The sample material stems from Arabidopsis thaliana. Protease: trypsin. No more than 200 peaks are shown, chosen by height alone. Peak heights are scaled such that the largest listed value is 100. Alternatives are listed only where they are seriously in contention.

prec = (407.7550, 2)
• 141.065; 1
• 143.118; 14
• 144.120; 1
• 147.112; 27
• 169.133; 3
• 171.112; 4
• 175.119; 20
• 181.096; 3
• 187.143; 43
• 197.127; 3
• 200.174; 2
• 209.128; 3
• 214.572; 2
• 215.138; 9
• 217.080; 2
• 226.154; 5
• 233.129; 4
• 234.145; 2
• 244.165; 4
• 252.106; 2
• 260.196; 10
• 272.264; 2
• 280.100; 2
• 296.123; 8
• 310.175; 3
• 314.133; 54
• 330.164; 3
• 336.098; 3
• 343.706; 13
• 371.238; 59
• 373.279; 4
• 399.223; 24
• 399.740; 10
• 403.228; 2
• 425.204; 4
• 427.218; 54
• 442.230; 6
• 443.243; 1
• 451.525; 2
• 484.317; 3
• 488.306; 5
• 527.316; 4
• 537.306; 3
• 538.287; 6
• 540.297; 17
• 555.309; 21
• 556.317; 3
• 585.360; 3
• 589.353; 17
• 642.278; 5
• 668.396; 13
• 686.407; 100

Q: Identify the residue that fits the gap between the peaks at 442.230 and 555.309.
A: Gap: 113.079 | Match: leucine or isoleucine (L/I) | Residue mass: 113.084

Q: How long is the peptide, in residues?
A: A total of 7 residues.

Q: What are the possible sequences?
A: KPTDIIK (99%)

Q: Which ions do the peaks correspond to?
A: 686.41 [y6] | 314.13 [internal PTD] | 427.22 [internal PTDI] | 147.11 [y1] | 555.31 [b5] | 540.30 [internal PTDII] | 589.35 [y5] | 343.71 [y6 2+] | 668.40 [b6] | 260.20 [y2] | 296.12 [internal PTD-H2O] | 442.23 [b4] | 538.29 [b5-NH3] | 226.15 [b2] | 488.31 [y4] | 425.20 [b4-NH3] | 527.32 [a5] | 373.28 [y3] | 556.32 [b5 iso1] | 537.31 [b5-H2O] | 310.18 [b3-NH3] | 209.13 [b2-NH3] | 330.16 [internal TDI]

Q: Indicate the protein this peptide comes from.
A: Uncharacterized protein F17J6.9 (F17J6.9, Q9C6Q0), residues 582 to 588; number of other genes with the same peptide: 5.

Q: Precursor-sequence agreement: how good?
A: The error is -0.7 ppm, given a calculated m/z of 407.7553.

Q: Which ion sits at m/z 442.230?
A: The identity of the m/z 442.230 peak is b4: the first 4 residues (KPTD), charge 1+.

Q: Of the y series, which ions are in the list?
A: y1, y2, y3, y4, y5 and y6.